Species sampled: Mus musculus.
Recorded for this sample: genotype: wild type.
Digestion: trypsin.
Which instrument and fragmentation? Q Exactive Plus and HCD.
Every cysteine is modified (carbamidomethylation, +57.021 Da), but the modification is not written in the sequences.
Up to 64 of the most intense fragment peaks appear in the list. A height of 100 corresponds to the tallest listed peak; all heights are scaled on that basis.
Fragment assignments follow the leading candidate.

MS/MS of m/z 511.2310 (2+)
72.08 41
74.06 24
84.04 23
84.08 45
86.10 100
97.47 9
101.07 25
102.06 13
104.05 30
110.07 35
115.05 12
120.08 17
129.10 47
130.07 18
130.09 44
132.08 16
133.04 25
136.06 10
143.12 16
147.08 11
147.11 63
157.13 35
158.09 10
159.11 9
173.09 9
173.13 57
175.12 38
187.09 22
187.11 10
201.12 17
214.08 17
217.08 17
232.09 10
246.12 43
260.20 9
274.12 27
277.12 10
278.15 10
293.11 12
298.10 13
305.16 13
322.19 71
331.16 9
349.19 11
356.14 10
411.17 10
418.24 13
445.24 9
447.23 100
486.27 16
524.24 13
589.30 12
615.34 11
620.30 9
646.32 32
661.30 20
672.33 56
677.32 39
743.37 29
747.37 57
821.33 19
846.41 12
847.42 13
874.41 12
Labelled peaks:
ion	m/z
imm L/I	86.10
imm H	110.07
imm F	120.08
imm C(cam)	133.04
y1-NH3	158.09
a2	173.13
y1	175.12
b2	201.12
y2-NH3	305.16
y2	322.19
y5^2+	331.16
y6^2+	411.17
y4	524.24
y5	661.30
y6	821.33
Matches:
1. SLCHSDFR (confidence 98%)
Monoisotopic mass: 1020.4447 Da
Mass error: +2.7 ppm
Cleavages seen: 5 of 7
Source protein: Hydroxyacylglutathione hydrolase, mitochondrial (Hagh, Q99KB8)
Protein positions: 33-40
Precursor neutral mass: 1020.447 Da